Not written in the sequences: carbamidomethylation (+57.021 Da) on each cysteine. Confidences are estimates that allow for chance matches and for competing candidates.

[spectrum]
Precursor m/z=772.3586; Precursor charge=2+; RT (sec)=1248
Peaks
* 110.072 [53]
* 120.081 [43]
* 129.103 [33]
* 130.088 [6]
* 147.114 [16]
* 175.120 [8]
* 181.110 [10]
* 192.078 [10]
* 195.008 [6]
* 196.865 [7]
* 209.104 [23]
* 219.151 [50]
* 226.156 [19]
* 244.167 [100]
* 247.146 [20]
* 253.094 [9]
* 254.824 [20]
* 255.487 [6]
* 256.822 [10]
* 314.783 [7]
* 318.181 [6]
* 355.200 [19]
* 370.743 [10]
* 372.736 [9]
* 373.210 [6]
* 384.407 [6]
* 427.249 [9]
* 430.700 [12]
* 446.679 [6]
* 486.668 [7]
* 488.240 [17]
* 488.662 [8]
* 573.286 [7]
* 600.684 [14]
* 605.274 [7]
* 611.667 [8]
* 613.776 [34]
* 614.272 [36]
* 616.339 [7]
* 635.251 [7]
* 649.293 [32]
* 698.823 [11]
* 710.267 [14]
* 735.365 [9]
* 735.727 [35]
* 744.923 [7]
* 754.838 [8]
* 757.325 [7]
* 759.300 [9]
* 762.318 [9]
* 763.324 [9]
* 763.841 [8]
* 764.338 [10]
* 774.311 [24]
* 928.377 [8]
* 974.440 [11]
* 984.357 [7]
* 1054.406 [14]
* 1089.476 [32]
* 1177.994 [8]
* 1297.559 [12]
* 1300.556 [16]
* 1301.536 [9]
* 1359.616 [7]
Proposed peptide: FVAHDDNEKDEPK (99%)
Mods: none; Elemental formula: C66H98N18O25; Calculated mass: 1542.6951 Da; Precursor error: +4.9 ppm; Matched intensity: 64%; Cleavages seen: 10 of 12; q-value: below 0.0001; Protein match: Putative lipase ATG15 (ATG15, Q5A4N0); Species: Candida albicans
Peak assignments: 110.072 is Imm-H; 120.081 is Imm-F; 129.103 is y1-H2O+; 130.088 is y1-NH3+; 147.114 is y1+; 181.110 is int(AH-CO); 209.104 is int(AH); 219.151 is a2+; 226.156 is y2-H2O+; 244.167 is y2+; 247.146 is b2+; 253.094 is int(HD); 318.181 is b3+; 355.200 is y3-H2O+; 373.210 is y3+; 488.240 is y4+; 613.776 is y10++; 614.272 is y10++ isotope; 616.339 is y5+; 649.293 is y11++; 698.823 is y12++; 763.841 is parent-NH3++; 764.338 is parent-NH3++ isotope; 928.377 is b8+; 974.440 is y8+; 1089.476 is y9+; 1297.559 is y11+; 1300.556 is b11+

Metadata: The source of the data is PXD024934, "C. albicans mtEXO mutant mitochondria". Taxonomy: Candida albicans. Conditions of this sample: material: isolated mitochondria; extract: FASP trypsin digest. Proteins were subjected to digestion with trypsin. Which instrument and fragmentation? LTQ Orbitrap Elite and HCD.